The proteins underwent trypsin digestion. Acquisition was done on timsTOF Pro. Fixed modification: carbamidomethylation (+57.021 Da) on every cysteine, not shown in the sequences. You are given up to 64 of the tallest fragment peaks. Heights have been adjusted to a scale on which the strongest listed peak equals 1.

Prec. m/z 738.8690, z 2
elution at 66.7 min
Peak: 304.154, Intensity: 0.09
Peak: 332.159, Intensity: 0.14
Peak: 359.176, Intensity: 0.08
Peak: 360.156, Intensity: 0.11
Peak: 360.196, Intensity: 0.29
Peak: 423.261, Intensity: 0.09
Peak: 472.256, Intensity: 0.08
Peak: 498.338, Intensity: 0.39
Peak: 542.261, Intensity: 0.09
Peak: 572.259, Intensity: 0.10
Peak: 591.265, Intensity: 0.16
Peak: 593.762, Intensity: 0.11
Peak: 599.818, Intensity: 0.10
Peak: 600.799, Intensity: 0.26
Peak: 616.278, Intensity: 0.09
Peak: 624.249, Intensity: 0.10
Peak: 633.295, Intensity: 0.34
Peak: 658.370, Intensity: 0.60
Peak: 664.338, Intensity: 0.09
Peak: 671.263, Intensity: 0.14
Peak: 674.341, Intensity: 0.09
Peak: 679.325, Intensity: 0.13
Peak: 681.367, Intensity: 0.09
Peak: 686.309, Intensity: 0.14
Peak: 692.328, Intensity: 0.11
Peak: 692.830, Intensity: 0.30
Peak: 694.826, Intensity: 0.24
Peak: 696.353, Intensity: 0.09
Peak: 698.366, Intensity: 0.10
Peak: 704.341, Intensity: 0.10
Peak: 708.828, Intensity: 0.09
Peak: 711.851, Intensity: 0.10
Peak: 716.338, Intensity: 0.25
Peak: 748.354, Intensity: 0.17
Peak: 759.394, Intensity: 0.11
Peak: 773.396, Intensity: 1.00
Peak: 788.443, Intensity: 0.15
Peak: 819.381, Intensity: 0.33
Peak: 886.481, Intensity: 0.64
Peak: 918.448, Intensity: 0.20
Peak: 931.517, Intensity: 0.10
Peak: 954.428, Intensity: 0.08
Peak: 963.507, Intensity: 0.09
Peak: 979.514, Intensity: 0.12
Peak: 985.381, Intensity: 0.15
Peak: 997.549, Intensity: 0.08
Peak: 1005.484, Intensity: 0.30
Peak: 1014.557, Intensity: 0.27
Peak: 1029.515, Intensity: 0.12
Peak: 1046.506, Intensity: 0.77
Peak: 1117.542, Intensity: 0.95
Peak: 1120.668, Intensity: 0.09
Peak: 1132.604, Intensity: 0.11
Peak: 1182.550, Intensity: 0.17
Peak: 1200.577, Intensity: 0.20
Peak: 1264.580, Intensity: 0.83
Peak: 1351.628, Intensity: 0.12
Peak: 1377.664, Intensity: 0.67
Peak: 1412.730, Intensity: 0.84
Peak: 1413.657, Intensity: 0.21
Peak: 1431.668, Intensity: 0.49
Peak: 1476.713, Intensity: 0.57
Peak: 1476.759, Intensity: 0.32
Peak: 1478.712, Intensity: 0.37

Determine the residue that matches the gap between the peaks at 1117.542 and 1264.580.
A gap of 147.038 fits methionine (M) with oxidation, residue mass 147.035.

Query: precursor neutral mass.
From (m/z − 1.00728) × 2 we get 1475.723 Da.

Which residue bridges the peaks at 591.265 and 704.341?
With a residue mass of 113.084, leucine or isoleucine (L/I) matches the gap of 113.076.

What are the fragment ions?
{"498.338": "y4", "658.370": "y5", "773.396": "y6", "886.481": "y7", "1046.506": "y8", "1117.542": "y9", "1264.580": "y10", "1377.664": "y11", "360.196": "b3", "591.265": "b5", "704.341": "b6", "819.381": "b7", "1200.577": "y10-CH4SO"}

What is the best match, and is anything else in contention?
{"VLM[Oxidation]ACLDCPLLR": 0.99}